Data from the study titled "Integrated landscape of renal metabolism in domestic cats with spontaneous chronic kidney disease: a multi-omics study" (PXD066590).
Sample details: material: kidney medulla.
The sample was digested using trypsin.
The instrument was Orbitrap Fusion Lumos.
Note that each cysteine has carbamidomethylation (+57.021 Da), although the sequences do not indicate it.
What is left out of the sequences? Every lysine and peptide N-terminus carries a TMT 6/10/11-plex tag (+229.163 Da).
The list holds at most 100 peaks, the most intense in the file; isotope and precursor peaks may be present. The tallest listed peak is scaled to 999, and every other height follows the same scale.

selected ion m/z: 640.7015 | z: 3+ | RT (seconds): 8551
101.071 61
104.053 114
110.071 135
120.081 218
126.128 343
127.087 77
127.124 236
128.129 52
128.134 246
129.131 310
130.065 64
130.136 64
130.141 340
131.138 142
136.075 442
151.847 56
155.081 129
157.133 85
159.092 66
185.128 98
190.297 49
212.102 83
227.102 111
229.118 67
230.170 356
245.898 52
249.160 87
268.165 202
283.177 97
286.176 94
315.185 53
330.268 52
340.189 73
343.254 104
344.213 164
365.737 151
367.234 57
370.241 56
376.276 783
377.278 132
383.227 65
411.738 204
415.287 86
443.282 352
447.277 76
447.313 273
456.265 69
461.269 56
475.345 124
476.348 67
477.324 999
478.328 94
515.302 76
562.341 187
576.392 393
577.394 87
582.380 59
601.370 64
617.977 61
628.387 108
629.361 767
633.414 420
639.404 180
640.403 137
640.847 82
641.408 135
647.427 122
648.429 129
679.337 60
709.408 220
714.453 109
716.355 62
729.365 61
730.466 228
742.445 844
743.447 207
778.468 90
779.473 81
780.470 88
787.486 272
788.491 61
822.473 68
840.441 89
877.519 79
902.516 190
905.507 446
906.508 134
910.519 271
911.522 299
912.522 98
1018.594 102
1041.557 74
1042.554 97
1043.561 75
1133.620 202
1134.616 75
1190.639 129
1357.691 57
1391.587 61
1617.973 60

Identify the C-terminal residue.
Lysine, i.e. K.

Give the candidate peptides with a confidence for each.
NVWIYLDGPGVTK
Reliability: near certain, 99%

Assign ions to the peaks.
477.324 (y2); 742.445 (b4); 376.276 (y1); 629.361 (b3); 905.507 (b5); 136.075 (immonium Y); 633.414 (y4); 576.392 (y3); 230.170 (intact tag); 443.282 (b2); 126.128 (reporter); 130.141 (reporter); 129.131 (reporter); 787.486 (y6); 128.134 (reporter); 127.124 (reporter); 730.466 (y5); 743.447 (b4 iso1); 1133.620 (b7); 902.516 (y7); 344.213 (b1); 365.737 (y5(2+)); 131.138 (reporter); 906.508 (b5 iso1); 377.278 (y1 iso1); 1190.639 (b8); 155.081 (int GP); 714.453 (a4); 1018.594 (b6); 478.328 (y2 iso1); 577.394 (y3 iso1); 415.287 (a2); 212.102 (int GPG); 877.519 (a5); 127.087 (int GP-CO); 1134.616 (b7 iso1); 229.118 (int LD); 159.092 (immonium W); 601.370 (a3); 130.136 (reporter); 788.491 (y6 iso1); 128.129 (reporter)

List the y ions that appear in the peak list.
y1, y2, y3, y4, y5, y6 and y7.

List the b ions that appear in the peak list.
b1, b2, b3, b4, b5, b6, b7 and b8.